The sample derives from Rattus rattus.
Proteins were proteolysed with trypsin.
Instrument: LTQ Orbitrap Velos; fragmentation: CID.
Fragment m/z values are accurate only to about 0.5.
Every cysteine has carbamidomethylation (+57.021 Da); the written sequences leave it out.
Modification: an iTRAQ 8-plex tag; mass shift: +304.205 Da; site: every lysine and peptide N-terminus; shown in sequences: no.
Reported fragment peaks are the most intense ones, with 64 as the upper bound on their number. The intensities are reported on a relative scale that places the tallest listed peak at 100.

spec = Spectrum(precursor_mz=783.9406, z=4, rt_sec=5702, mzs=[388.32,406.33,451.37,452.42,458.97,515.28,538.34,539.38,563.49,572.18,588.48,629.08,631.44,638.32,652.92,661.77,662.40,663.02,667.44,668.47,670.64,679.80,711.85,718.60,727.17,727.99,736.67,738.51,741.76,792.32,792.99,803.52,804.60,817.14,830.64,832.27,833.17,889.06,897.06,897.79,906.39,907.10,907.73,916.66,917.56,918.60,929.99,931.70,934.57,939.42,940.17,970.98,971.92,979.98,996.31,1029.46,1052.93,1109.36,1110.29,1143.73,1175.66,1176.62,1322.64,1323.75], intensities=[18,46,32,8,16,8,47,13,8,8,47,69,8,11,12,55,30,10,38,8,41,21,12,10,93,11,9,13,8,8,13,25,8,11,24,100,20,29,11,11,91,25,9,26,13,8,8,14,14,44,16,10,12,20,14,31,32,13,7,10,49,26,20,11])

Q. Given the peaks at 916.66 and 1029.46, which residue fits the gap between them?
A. Measured gap 112.80 versus residue mass 113.08: a match to leucine or isoleucine (L/I).

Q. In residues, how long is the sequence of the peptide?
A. 22 residues.

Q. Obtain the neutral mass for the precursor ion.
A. 3131.733 Da = 4 × (m/z − 1.00728).

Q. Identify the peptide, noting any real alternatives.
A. TPGDQILNLTILQVFPFTYESK (near certain, 99%)

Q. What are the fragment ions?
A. 832.27: y11(2+) | 727.17: b11-18(2+) | 906.39: b14(2+) | 629.08: b9(2+) | 1175.66: y7 | 538.34: y2 | 588.48: y7(2+) | 406.33: b1 | 939.42: y13(2+) | 667.44: y3 | 451.37: y1 | 1052.93: y15(2+) | 1029.46: b7 | 916.66: b6 | 1176.62: y7 iso1 | 803.52: b5 | 830.64: y4 | 1322.64: y8 | 979.98: b15(2+) | 931.70: y5 | 1109.36: y16(2+) | 917.56: b6 iso1 | 539.38: y2 iso1 | 897.06: b14-18(2+) | 1323.75: y8 iso1 | 1143.73: b8 | 452.42: y1 iso1 | 804.60: b5 iso1 | 668.47: y3 iso1 | 792.32: b12(2+) | 515.28: b7(2+)

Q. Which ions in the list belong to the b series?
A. b1, b5, b6, b7, b8, b9, b12, b14 and b15.

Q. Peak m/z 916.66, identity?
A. The identity of the m/z 916.66 peak is b6: the first 6 residues (TPGDQI), charge 1+.

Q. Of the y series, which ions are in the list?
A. y1, y2, y3, y4, y5, y7, y8, y11, y13, y15 and y16.

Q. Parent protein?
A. Phospholipid-transporting ATPase (Atp9a, A0A8I6GI47, Rattus norvegicus), residues 586 to 607 (other genes whose proteins hold it: 1).